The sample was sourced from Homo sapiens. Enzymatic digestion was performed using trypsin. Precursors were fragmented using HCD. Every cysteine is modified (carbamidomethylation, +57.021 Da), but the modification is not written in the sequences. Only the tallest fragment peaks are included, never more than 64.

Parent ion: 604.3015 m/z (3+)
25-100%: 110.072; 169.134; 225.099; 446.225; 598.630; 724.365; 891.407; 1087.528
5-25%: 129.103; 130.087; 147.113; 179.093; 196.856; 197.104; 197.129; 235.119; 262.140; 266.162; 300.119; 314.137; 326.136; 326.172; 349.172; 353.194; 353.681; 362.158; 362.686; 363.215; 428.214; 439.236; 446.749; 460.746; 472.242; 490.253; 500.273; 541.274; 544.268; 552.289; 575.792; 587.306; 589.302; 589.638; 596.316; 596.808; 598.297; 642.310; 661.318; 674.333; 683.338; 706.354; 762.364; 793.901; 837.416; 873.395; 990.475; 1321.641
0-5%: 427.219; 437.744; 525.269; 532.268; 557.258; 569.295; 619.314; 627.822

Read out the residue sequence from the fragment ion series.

The precursor, m/z 604.3015 with charge state 3+, has neutral mass 1809.883 Da.

y series read C-terminus first; origin at water plus a proton (19.018):
y1 147.113: +128.095 = K
y2 262.140: +115.027 = D
y3 349.172: +87.032 = S
y4 446.225: +97.053 = P
y6 661.318: +215.093 = tentatively N + T, or Q + S, order unknown
y7 762.364: +101.046 = T
y8 891.407: +129.043 = E
y9 990.475: +99.068 = V
y10 1087.528: +97.053 = P
y12 1321.641: +234.113 = tentatively A + Y, or F + S, or H + P, order unknown
Gap between the last y ion and the whole peptide (MH+): 489.25 = an open gap

We read the b series from the N-terminus, starting from a proton (1.007):
b2 225.099: +224.092 = tentatively H + S, order unknown
b3 362.158: +137.059 = H
b4 490.253: +128.095 = K
b5 587.306: +97.053 = P
b6 724.365: +137.059 = H

What the steps support is [gap 224.092]HKPHPVET[gap 215.093]PSDK; they leave the rest open.

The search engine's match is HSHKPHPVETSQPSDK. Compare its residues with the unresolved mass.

- HS: calculated 224.091, observed 224.092
- SQ: calculated 215.091, observed 215.093
The peptide's calculated mass is 1809.876 Da.

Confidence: 99%
Fragment annotation: y1 147.113, y2 262.140, y3 349.172, y4 446.225, y6 661.318, y7 762.364, y8 891.407, y9 990.475, y10 1087.528, y10 2+ 544.268, y12 1321.641, y14 2+ 793.901, y15 2+ 837.416, b2 225.099, b3 362.158, b4 490.253, b5 587.306, b6 724.365, b6 2+ 362.686, b8 2+ 460.746, b9 2+ 525.269, b10 2+ 575.792, b11 2+ 619.314, b12 2+ 683.338, y1-H2O 129.103, y1-NH3 130.087, y4-H2O 428.214, y5-NH3 557.258, y8-H2O 873.395, b4-H2O 472.242, b5-H2O 569.295, b6-H2O 706.354, b6-H2O 2+ 353.681, b12-H2O 2+ 674.333, a2 197.104, parent-H2O 3+ 598.297, parent-NH3 3+ 598.630, internal PV-CO 169.134, internal PV 197.129, internal PH 235.119, internal HK 266.162, internal PSD 300.119, internal PVE 326.172, internal SHK 353.194, internal HKP 363.215, internal PVET 427.219, internal HKPH 500.273, internal PVETSQ 642.310, H immonium 110.072